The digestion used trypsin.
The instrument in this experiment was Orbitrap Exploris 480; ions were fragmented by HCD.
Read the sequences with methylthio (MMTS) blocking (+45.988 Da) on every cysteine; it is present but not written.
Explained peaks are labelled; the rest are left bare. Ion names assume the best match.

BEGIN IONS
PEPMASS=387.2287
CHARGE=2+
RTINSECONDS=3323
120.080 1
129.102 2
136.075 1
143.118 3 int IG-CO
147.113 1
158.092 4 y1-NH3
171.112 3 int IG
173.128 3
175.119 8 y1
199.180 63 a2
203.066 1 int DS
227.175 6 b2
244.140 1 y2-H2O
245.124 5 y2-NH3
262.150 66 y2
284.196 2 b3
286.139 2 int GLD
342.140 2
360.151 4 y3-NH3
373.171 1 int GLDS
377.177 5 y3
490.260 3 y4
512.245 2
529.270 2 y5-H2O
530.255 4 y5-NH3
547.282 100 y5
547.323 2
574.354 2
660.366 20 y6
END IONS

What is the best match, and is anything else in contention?
LIGLDSR
Reliability: confident